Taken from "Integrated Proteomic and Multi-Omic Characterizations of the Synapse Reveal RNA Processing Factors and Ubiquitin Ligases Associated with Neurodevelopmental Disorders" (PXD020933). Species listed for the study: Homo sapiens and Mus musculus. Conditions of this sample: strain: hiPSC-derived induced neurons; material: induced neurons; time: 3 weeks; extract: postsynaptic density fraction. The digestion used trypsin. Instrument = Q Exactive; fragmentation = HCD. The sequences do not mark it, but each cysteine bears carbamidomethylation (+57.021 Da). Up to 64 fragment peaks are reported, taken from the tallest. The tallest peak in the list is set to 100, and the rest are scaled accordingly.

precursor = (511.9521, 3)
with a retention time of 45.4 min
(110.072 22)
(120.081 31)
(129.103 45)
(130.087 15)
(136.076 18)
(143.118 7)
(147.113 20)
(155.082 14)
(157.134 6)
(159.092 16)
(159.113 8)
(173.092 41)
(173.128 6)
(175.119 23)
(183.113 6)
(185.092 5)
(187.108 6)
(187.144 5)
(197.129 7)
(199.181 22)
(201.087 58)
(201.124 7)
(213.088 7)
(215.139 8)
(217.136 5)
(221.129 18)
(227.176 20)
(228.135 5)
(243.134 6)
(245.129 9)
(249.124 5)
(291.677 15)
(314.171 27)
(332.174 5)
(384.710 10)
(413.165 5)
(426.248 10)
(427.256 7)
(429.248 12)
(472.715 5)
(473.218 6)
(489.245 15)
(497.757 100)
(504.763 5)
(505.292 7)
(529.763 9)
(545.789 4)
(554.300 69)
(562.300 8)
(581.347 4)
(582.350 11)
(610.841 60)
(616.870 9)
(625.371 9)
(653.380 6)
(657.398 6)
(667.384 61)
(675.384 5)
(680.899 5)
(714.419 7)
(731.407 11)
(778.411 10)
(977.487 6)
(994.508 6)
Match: AELLLPEADRPGPR (confidence 99%)
Chemical formula: C67H112N20O21
Share of listed intensity explained: 59%
Bonds covered: 8 of 13
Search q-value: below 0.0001
Precursor neutral mass: 1532.834 Da
Fragment ions:
155.082: int(PG)
173.092: a2
175.119: y1
199.181: int(LL-CO)
201.087: b2
215.139: int(EL-CO)
227.176: int(LL)
243.134: int(EL)
291.677: y5++
314.171: b3
384.710: y7++
413.165: int(PEAD)
426.248: y4
427.256: b4
489.245: y9-NH3++
497.757: y9++
554.300: y10++
582.350: y5
610.841: y11++
667.384: y12++
977.487: y9-NH3
994.508: y9